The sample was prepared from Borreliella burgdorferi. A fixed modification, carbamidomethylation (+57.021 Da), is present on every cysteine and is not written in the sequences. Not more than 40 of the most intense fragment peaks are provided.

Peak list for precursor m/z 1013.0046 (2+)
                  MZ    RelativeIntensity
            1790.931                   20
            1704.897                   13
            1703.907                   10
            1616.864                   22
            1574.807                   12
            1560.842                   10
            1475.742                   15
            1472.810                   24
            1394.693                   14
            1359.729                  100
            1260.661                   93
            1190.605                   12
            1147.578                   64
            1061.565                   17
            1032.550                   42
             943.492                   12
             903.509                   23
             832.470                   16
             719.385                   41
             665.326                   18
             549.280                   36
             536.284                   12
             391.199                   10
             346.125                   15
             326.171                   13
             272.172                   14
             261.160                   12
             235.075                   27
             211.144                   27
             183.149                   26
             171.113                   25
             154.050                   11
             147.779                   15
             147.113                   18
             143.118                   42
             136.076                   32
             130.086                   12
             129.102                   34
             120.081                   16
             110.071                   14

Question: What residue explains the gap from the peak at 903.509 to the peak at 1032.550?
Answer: They sit 129.041 apart, and that matches glutamate (E) (residue mass 129.043).

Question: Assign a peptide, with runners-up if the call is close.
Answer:
- SM[Oxidation]SSGSIVLDEALGIGGYPR	confident, 99%

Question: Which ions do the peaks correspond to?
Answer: immonium Y (136.076), int LG-CO (143.118), int LG (171.113), b2 (235.075), y2 (272.172), int IGGY (391.199), y5 (549.280), y7 (719.385), y8 (832.470), y9 (903.509), y10 (1032.550), y11 (1147.578), y12 (1260.661), y13 (1359.729), y14 (1472.810), y16 (1616.864), y17 (1703.907), y17 iso1 (1704.897), y18 (1790.931)

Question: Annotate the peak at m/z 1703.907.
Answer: mz=1703.907; ion=y17; description=the last 17 residues (SGSIVLDEALGIGGYPR), charge 1+

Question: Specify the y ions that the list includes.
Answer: y2, y5, y7, y8, y9, y10, y11, y12, y13, y14, y16, y17 and y18.

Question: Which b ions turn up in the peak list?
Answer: b2.

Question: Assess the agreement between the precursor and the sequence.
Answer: Theoretical m/z = 1013.0015, thus error = +3.1 ppm.